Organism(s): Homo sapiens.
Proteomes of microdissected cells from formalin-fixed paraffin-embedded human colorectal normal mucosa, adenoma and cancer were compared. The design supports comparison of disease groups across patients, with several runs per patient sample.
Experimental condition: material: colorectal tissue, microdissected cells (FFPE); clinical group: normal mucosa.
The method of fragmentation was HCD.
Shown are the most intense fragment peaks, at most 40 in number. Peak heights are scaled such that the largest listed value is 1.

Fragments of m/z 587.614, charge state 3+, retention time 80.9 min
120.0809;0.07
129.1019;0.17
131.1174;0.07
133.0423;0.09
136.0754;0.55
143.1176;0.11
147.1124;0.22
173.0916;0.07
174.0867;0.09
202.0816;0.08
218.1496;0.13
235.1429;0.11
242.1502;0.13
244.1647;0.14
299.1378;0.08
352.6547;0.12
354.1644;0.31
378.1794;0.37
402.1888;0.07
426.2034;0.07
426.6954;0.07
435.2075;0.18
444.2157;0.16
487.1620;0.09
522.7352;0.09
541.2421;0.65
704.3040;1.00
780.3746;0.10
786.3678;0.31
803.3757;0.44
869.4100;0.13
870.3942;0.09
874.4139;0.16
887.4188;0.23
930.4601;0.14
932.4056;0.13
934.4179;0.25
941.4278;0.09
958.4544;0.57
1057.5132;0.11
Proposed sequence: NSLRAEDTAVYYC(cam)AK, probability 99%
Mods: carbamidomethylation on C13
Chemical formula: C75H117N21O26S
Calculated mass: 1759.8199 Da
Explained intensity: 81%
Cleavages seen: 9 of 14
Order not shown by the fragments: N1-S2, L3-D7
Ion assignments: 129.1019 is y1-H2O | 133.0423 is imm C(cam) | 136.0754 is imm Y | 147.1124 is y1 | 173.0916 is int. TA | 174.0867 is a2 | 202.0816 is b2 | 218.1496 is y2 | 352.6547 is y5++ | 378.1794 is y3 | 402.1888 is y6++ | 426.2034 is int. VYY | 435.2075 is b8-H2O++ | 444.2157 is b8++ | 487.1620 is int. YYC(cam) | 541.2421 is y4 | 704.3040 is y5 | 780.3746 is y13++ | 786.3678 is b7 | 803.3757 is y6 | 869.4100 is b8-H2O | 870.3942 is b8-NH3 | 874.4139 is y7 | 887.4188 is b8 | 930.4601 is a9 | 941.4278 is b9-NH3 | 958.4544 is b9 | 1057.5132 is b10